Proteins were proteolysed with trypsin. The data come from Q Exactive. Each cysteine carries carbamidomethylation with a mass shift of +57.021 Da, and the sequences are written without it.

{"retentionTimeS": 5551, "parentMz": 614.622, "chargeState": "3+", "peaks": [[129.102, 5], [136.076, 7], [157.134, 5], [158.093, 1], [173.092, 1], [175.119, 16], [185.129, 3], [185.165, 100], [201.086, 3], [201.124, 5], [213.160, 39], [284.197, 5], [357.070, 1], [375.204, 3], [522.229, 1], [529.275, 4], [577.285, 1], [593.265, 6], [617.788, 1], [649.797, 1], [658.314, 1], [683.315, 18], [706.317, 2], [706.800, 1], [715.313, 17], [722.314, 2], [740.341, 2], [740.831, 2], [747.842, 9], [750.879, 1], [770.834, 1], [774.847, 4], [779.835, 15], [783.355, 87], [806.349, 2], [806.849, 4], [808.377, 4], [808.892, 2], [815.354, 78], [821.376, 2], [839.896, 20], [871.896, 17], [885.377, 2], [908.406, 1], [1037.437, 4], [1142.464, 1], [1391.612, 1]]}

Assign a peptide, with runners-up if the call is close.
  VLAEMREQYEAM[Oxidation]AER (0.99)

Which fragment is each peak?
136.08 imm. Y, 157.13 int. LA-CO, 158.09 y1-NH3, 173.09 int. AE-CO, 175.12 y1, 185.13 int. LA, 185.17 a2, 201.09 int. AE, 213.16 b2, 284.20 b3, 522.23 y4, 529.28 y5-CH4SO, 593.27 y5, 649.80 y10++, 658.31 y6-CH4SO, 683.32 y11-CH4SO++, 706.80 y11-NH3++, 715.31 y11++, 722.31 y6, 770.83 y12-H2O++, 779.84 y12++, 783.36 y13-CH4SO++, 806.35 y13-H2O++, 815.35 y13++, 821.38 y7-CH4SO, 839.90 y14-CH4SO++, 871.90 y14++, 885.38 y7

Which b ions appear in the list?
b2 and b3.

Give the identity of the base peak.
Peak m/z 185.165 -> a2: the first 2 residues (VL), charge 1+, minus CO.

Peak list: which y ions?
y1, y4, y5, y6, y7, y10, y11, y12, y13 and y14.